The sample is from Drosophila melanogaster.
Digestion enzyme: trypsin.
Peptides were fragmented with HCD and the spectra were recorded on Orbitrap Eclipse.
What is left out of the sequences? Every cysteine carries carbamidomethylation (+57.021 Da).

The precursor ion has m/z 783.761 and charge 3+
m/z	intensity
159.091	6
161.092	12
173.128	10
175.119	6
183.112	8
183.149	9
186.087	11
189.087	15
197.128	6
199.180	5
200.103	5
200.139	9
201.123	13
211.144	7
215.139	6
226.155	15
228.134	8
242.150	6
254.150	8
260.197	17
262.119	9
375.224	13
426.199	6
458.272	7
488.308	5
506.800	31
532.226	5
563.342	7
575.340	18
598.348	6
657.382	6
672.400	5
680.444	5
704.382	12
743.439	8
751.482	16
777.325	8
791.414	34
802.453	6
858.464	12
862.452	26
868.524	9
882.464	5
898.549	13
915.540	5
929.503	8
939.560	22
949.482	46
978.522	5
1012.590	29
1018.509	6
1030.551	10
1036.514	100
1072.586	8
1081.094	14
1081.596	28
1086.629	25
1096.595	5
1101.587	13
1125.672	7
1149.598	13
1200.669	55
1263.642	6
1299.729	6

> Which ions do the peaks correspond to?
260.197 y2, 375.224 y3, 488.308 y4, 575.340 y5, 704.382 y6, 791.414 y7, 862.452 y8, 949.482 y9, 1036.514 y10, 1149.598 y11, 1263.642 y12, 1081.094 y20^2+, 189.087 b2, 868.524 b8, 939.560 b9, 1086.629 b10, 1200.669 b11, 657.382 b12^2+, 1018.509 y10-H2O, 1072.586 y20-NH3^2+, 161.092 a2, 173.128 int. SL-CO, 183.112 int. SL-H2O, 183.149 int. PL-CO, 200.139 int. NI-CO, 201.123 int. SL, 211.144 int. PL, 228.134 int. NI, 262.119 int. FN, 680.444 int. PLLRSL, 1081.596 y20^2+ isotope

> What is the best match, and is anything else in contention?
STPLLRSLAFNISSASESLDLK (confidence 0.99)